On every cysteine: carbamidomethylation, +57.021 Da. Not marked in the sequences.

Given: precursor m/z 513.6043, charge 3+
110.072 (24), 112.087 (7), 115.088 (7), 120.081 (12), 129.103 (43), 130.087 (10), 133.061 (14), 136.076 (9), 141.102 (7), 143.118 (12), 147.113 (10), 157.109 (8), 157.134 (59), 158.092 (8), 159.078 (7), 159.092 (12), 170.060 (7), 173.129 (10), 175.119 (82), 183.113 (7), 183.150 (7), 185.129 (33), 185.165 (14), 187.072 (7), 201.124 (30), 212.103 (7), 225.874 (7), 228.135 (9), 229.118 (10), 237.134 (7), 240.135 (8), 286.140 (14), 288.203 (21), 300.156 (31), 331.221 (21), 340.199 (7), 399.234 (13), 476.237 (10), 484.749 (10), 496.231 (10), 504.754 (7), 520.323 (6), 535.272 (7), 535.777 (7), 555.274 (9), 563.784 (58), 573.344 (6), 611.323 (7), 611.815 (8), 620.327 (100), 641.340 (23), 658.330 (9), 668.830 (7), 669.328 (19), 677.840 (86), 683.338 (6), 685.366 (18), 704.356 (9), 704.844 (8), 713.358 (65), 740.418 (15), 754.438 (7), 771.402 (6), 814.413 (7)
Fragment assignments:
y1 +R 175.119
y2 +R 331.221
y4 +LE 573.344
y7^2 +HEE 484.749
y8^2 +T 535.272
y9^2 +G 563.784
y10^2 +I 620.327
y11^2 +D 677.840
y12^2 +A 713.358
b2 +LA 185.129
b3 +D 300.156
y1-18 157.109
y1-17 158.092
y5-17 685.366
y6-17 814.413
y7-17^2 476.237
y9-17^2 555.274
y10-18^2 611.323
y10-17^2 611.815
y11-18^2 668.830
y11-17^2 669.328
y12-18^2 704.356
y12-17^2 704.844
a2 157.134
int(GT) 159.078
int(AD) 187.072
int(DI-28) 201.124
int(DI) 229.118
int(DIG) 286.140
int(LER) 399.234
H immonium 110.072
R-17 immonium 112.087
y8^2 isotope 535.777
Candidate peptides:
  LADIGTHEELERR	99%
Theoretical neutral mass: 1537.7849 Da | Error: +4.0 ppm | Bond coverage: 9 of 12 | Neutral mass: 1537.791 Da

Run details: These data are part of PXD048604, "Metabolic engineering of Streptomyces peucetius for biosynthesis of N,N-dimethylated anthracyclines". Sample organism: Streptomyces peucetius subsp. caesius. Cleaved with trypsin. The instrument was Q Exactive HF, and the fragmentation method was HCD.